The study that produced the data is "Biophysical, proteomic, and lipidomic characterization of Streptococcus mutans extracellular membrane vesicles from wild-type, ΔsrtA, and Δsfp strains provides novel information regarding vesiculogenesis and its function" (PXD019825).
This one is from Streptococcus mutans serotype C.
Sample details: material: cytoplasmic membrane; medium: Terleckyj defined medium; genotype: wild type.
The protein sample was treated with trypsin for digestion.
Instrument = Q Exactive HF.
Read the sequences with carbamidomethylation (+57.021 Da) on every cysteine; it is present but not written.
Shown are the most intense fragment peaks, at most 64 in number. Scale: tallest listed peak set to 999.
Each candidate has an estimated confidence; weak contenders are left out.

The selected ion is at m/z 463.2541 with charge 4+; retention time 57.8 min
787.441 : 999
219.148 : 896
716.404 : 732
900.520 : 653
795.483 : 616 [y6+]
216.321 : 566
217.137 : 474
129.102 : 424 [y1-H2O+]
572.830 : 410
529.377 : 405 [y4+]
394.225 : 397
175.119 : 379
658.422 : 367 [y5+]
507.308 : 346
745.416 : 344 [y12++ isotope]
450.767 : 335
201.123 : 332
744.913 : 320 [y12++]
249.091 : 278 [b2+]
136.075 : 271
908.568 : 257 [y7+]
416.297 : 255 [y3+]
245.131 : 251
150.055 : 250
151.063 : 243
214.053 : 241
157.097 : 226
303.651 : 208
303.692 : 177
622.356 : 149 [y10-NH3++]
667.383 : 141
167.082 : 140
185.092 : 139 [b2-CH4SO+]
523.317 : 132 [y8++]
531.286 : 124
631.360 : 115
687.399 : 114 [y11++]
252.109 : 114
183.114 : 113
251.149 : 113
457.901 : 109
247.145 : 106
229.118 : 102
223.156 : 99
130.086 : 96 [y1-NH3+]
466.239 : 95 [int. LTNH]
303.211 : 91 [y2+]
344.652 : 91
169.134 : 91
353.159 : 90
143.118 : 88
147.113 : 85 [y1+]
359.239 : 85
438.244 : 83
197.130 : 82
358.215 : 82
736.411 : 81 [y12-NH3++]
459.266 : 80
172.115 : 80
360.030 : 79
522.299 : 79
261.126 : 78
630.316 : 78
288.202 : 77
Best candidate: TM[+15.9949]LDLTNHIHELLRK
Est. probability: 99%
Lower-ranked matches: none
Chemical formula: C80H136N24O24S
Monoisotopic mass: 1848.9880 Da
Precursor error: -0.4 ppm
Cleavages seen: 11 of 14
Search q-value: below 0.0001
Source protein: Phosphoenolpyruvate carboxylase (ppc, Q8DV10)
Precursor neutral mass: 1848.987 Da